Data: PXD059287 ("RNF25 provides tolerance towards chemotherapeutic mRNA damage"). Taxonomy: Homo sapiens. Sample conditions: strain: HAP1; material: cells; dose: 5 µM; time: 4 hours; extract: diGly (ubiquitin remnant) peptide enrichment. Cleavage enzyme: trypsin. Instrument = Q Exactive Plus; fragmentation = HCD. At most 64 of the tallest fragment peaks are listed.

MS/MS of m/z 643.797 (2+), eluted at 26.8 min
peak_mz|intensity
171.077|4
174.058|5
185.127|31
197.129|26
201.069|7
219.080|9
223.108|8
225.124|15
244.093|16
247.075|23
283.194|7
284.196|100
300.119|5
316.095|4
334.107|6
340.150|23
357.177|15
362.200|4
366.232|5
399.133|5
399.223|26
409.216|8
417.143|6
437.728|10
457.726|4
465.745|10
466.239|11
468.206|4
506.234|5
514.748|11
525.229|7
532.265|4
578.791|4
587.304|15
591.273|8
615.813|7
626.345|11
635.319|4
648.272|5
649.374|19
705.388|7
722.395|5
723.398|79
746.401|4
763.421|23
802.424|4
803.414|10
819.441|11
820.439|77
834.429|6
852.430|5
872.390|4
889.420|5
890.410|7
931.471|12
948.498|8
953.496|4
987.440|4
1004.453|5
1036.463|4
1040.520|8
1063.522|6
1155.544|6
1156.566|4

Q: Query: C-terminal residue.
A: K, that is, lysine.

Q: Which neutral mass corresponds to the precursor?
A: It comes to 1285.579 Da, via (m/z − 1.00728) × 2.

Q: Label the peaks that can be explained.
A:
723.398,y6
247.075,b2
626.345,y5
219.080,a2
1040.520,y9
705.388,y6-H2O
1155.544,y10
417.143,b4-H2O
834.429,y7-H2O
334.107,b3
366.232,y3
852.430,y7
362.200,y6++
316.095,b3-H2O
953.496,y8

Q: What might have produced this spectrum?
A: MDSTEPPYSQK(+4.03)
P(correct): 99%

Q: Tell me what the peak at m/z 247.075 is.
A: Assignment for m/z 247.075: b2, i.e. the first 2 residues (MD), charge 1+.

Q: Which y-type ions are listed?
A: y3, y5, y6, y7, y8, y9 and y10.